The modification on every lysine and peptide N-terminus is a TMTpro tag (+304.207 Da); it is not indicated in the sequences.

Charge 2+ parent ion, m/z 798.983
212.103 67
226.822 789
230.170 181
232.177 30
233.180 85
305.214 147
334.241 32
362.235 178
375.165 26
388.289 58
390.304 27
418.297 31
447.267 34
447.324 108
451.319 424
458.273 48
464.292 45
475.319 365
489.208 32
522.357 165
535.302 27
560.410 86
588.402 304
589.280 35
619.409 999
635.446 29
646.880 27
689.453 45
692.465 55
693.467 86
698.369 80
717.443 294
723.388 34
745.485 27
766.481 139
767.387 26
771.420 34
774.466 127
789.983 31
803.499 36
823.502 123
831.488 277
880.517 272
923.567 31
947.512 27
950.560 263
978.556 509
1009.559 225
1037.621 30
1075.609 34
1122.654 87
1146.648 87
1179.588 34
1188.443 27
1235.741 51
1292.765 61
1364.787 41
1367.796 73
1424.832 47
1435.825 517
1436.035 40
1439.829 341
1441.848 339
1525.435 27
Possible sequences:
#1 GLIEGGFPAK (near certain, 99%)
Molecular formula: C62[13C]14H123N13[15N]4O19
Monoisotopic mass: 1595.9532 Da
Source protein: Pyrroline-5-carboxylate reductase (proC, Q6MQK1)
Position in protein: 25-34
Organism: Bdellovibrio bacteriovorus
Precursor neutral mass: 1595.951 Da
Residues whose order the peaks leave open: none
Peak annotations:
212.103 67 ?
226.822 789 ?
230.170 181 ?
232.177 30 ?
233.180 85 ?
305.214 147 tag ion
334.241 32 a1
362.235 178 b1
375.165 26 ?
388.289 58 ?
390.304 27 ?
418.297 31 ?
447.267 34 ?
447.324 108 a2
451.319 424 y1
458.273 48 ?
464.292 45 ?
475.319 365 b2
489.208 32 ?
522.357 165 y2
535.302 27 ?
560.410 86 a3
588.402 304 b3
589.280 35 ?
619.409 999 y3
635.446 29 ?
646.880 27 ?
689.453 45 a4
692.465 55 ?
693.467 86 ?
698.369 80 ?
717.443 294 b4
723.388 34 ?
745.485 27 ?
766.481 139 y4
767.387 26 ?
771.420 34 ?
774.466 127 b5
789.983 31 precursor-H2O^2+
803.499 36 ?
823.502 123 y5
831.488 277 b6
880.517 272 y6
923.567 31 ?
947.512 27 ?
950.560 263 a7
978.556 509 b7
1009.559 225 y7
1037.621 30 ?
1075.609 34 b8
1122.654 87 y8
1146.648 87 b9
1179.588 34 ?
1188.443 27 ?
1235.741 51 y9
1292.765 61 ?
1364.787 41 ?
1367.796 73 ?
1424.832 47 ?
1435.825 517 ?
1436.035 40 ?
1439.829 341 ?
1441.848 339 ?
1525.435 27 ?

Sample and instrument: In terms of species, the sample is from Bdellovibrio bacteriovorus HD100. Conditions of this sample: strain: HD100 and K-12 MG1655; material: cell pellet; genotype: wild type; medium: Ca/HEPES buffer. Protease: trypsin. The instrument was Orbitrap Fusion Lumos.